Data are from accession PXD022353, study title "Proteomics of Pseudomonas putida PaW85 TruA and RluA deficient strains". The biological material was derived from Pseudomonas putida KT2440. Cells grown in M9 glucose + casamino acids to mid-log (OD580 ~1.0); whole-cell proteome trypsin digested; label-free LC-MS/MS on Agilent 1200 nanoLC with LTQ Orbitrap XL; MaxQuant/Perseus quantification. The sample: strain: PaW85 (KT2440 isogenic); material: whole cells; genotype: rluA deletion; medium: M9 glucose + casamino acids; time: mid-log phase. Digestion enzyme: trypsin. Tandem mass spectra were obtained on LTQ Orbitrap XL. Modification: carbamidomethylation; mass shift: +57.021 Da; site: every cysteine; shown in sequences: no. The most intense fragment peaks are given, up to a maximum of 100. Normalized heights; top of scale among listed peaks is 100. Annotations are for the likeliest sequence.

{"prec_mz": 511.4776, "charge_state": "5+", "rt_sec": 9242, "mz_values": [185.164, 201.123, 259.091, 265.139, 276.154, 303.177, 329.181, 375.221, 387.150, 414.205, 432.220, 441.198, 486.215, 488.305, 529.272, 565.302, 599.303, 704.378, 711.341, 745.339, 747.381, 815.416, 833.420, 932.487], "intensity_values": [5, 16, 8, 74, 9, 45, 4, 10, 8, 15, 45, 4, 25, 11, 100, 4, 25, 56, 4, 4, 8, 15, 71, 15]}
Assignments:
201.123: b2
265.139: y4²⁺
303.177: y2
329.181: b3
414.205: y3-H2O
432.220: y3
529.272: y4
565.302: b14³⁺
747.381: y6
Possible sequences: {"LSQIVIHFKETPHYIFAPEQR": 0.90}
Formula: C120H181N31O31
Calculated monoisotopic mass: 2552.3540 Da
Explained intensity: 54%
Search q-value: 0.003
Protein match: Glucose-6-phosphate 1-dehydrogenase (zwfA, Q88P31)
Order not shown by the fragments: L1-S2, I4-Y14, F16-A17, Q20-R21